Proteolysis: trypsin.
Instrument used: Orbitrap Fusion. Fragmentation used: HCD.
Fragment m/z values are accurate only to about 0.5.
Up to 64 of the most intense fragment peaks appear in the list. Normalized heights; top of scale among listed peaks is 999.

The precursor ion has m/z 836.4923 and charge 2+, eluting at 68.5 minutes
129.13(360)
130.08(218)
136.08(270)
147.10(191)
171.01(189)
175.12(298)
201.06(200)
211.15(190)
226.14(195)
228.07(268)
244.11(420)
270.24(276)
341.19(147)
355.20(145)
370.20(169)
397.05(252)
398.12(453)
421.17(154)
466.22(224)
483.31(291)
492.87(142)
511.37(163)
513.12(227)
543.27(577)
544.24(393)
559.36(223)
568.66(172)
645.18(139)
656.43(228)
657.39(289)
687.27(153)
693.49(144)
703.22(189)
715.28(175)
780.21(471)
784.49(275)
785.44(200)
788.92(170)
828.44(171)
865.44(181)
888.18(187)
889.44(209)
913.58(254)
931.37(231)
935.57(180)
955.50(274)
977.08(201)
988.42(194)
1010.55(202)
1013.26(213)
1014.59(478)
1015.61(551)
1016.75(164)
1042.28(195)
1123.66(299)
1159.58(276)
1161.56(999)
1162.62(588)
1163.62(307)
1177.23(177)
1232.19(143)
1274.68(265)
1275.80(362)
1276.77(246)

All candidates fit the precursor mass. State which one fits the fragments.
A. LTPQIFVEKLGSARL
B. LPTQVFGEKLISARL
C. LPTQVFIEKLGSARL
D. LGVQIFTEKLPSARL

Final answer: D, LGVQIFTEKLPSARL. Number of matched b and y ions: 2 for A, 4 for B, 3 for C and 15 for D.

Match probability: 99%
Assignments: b2 (171.01), b3 (270.24), y3-H2O (341.19), a4 (370.20), b4 (398.12), a5 (483.31), b5 (511.37), y5 (543.27), y6 (656.43), b12++ (657.39), y14++ (780.21), y7 (784.49), y8 (913.58), y9 (1014.59), y10 (1161.56), y10 M+1 (1162.62), y11 (1274.68)